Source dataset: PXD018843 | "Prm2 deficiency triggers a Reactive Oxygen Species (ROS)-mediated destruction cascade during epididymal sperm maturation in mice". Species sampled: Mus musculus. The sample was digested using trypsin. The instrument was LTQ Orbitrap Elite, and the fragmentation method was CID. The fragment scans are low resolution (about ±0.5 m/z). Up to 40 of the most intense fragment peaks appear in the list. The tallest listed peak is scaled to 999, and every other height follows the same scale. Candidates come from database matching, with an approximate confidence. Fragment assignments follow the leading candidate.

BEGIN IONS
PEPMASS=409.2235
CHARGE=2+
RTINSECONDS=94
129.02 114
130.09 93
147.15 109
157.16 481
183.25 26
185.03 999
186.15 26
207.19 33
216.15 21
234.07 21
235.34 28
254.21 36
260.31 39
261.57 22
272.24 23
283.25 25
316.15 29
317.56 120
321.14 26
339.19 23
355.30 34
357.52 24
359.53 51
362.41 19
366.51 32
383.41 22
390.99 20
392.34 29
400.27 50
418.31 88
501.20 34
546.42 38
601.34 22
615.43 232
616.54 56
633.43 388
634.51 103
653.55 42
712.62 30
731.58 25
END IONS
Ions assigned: 147.15: y1 +K, 260.31: y2 +L, 418.31: y4 +TG, 546.42: y5 +Q, 633.43: y6 +S, 317.56: y6^2+, 185.03: b2 +SP, 272.24: b3 +S, 501.20: b5 +QT, 129.02: y1-H2O, 615.43: y6-H2O, 254.21: b3-H2O, 157.16: a2, 616.54: y6-H2O isotope, 634.51: y6 isotope
ID: SPSQTGLK
How sure: 0.99
Modified residues: none | Chemical formula: C34H60N10O13 | Monoisotopic mass: 816.4341 Da | Precursor mass error: -2.1 ppm | Intensity explained: 79% | Bond coverage: 6 of 7 | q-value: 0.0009 | From protein: Alpha-N-acetylgalactosaminide alpha-2,6-sialyltransferase 2 (St6galnac2, C0J8I2) | Location: 98-105 | Precursor neutral mass: 816.432 Da